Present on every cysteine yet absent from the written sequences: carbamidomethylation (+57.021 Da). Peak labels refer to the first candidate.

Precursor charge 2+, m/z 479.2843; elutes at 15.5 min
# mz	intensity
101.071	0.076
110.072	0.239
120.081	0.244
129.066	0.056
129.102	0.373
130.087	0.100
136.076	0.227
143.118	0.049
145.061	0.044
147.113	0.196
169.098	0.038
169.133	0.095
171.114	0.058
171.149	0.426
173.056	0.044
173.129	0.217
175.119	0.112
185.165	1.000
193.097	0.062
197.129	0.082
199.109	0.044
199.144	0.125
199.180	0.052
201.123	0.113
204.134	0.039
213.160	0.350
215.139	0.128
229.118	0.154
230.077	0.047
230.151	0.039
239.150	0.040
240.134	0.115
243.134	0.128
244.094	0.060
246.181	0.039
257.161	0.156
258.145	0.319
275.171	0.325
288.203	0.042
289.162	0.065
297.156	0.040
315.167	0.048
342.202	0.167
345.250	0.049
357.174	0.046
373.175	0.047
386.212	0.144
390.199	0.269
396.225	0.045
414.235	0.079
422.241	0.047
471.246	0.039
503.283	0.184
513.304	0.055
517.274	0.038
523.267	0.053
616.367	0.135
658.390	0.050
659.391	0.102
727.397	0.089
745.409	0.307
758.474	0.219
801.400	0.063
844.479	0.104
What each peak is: 101.07 (immonium Q), 129.10 (y1-18), 130.09 (y1-17), 147.11 (y1), 185.17 (a2), 201.12 (int(VE-28)), 213.16 (b2), 215.14 (int(EI-28)), 229.12 (int(VE)), 243.13 (int(EI)), 244.09 (int(DQ)), 257.16 (y2-18), 258.15 (y2-17), 275.17 (y2), 342.20 (b3), 373.18 (y3-17), 390.20 (y3), 471.25 (int(EIID)), 503.28 (y4), 616.37 (y5), 727.40 (y6-18), 745.41 (y6), 844.48 (y7)
What it could be: {"IVEIIDQK": "firm"}
Formula: C43H76N10O14; Calculated monoisotopic mass: 956.5542 Da; Precursor mass error: -0.2 ppm; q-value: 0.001; Precursor neutral mass: 956.554 Da; Specificity: one end was not made by the enzyme; Order taken from the database: none

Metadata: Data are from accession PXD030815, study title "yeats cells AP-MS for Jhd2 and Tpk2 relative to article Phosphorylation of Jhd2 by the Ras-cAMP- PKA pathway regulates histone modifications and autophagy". Organism(s): Saccharomyces cerevisiae. The study asks how glucose availability, via the Ras-cAMP-PKA pathway, regulates histone H3K4 trimethylation through phosphorylation of the demethylase Jhd2 by the PKA subunit Tpk2. Affinity purification-mass spectrometry of tagged Jhd2 and Tpk2 from yeast was used to find interacting proteins and to map Jhd2 phosphorylation sites (S321, S340). Sample details: material: affinity-purified protein complexes from cell lysate; medium: YPD rich medium; time: grown to OD600 1.0; extract: anti-FLAG or IgG bead affinity purification, on-bead trypsin digest. The digestion used trypsin. The instrument was Q Exactive HF, and the fragmentation method was HCD.